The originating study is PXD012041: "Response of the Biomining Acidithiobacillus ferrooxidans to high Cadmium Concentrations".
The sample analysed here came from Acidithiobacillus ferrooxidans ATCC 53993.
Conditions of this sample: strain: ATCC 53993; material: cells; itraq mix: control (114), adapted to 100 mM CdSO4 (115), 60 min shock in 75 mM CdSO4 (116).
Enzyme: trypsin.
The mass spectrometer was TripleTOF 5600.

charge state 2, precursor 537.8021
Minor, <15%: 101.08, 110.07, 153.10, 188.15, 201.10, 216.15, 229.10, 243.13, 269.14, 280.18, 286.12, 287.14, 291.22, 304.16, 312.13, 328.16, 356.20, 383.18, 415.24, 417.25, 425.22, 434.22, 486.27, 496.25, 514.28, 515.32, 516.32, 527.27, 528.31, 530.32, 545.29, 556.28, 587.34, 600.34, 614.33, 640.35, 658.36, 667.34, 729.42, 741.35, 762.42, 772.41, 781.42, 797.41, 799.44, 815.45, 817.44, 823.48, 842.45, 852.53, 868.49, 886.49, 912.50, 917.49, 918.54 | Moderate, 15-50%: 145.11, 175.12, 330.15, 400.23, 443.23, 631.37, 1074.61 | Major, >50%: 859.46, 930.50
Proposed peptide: [+144.1021]-APMTLIER, 0.99
Modified residues: an iTRAQ 4-plex tag on the N-terminus; Precursor error: -12.0 ppm; Intensity explained: 49%; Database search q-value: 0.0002; Taxon: Acidithiobacillus ferrooxidans
What each peak is: [(859.46, "y7"), (1074.61, "parent"), (145.11, "intact tag"), (631.37, "y5"), (330.15, "internal PMT"), (443.23, "internal PMTL"), (175.12, "y1"), (188.15, "a1"), (762.42, "y6"), (216.15, "b1"), (658.36, "b5"), (842.45, "y7-NH3"), (545.29, "b4"), (287.14, "y2-NH3"), (417.25, "y3"), (527.27, "b4-H2O"), (304.16, "y2")]